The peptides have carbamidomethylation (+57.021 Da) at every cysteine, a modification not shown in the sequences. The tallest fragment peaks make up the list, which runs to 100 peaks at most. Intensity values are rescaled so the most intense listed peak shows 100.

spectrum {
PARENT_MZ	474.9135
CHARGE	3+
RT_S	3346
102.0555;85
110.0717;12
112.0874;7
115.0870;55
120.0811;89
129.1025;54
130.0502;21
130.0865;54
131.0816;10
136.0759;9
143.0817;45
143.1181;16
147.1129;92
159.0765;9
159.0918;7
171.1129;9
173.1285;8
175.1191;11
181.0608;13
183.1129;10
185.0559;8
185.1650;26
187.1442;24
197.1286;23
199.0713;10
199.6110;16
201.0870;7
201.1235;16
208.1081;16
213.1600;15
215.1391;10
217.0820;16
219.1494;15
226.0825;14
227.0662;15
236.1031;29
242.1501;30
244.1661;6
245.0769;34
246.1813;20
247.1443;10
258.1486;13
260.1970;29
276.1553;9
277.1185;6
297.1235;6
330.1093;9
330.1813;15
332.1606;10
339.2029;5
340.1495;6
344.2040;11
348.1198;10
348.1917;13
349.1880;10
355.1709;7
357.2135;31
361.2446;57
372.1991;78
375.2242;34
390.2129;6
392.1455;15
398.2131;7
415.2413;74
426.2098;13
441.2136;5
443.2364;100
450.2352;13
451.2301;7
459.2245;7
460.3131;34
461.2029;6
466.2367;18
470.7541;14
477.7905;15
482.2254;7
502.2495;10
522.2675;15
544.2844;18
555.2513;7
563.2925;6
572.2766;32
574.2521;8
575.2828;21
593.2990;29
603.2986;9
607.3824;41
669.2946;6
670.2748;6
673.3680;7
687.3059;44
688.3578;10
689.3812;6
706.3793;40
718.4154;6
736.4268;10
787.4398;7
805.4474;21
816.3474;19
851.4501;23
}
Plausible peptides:
1) RTNAEN[+0.9840]EFVTIK (near certain, 99%)
Modifications: deamidation on N6 | Chemical formula: C61H99N17O22 | Share of listed intensity explained: 50% | Cleavages seen: 9 of 11 | Protein: Keratin, type II cytoskeletal 1 (KRT1, P04264) | Location: 277-288 | Organism: Homo sapiens | Measured neutral mass: 1421.719 Da
Labelled peaks: 102.0555 is immonium E, 112.0874 is immonium R-NH3, 120.0811 is immonium F, 129.1025 is y1-H2O, 130.0865 is y1-NH3, 147.1129 is y1, 260.1970 is y2, 330.1813 is int(FVT-H2O), 344.2040 is a3, 348.1917 is int(FVT), 355.1709 is b3-NH3, 361.2446 is y3, 372.1991 is b3, 392.1455 is int(N[+0.9840]EF), 415.2413 is a4, 426.2098 is b4-NH3, 443.2364 is b4, 460.3131 is y4, 544.2844 is a5, 555.2513 is b5-NH3, 572.2766 is b5, 607.3824 is y5, 669.2946 is b6-H2O, 670.2748 is b6-NH3, 687.3059 is b6, 718.4154 is y6-H2O, 736.4268 is y6, 816.3474 is b7, 851.4501 is y7

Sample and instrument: Biological source: Homo sapiens. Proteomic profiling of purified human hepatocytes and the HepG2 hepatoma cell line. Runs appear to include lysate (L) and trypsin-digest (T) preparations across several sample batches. Enzymatic digestion was performed using trypsin. The spectra were recorded with HCD fragmentation.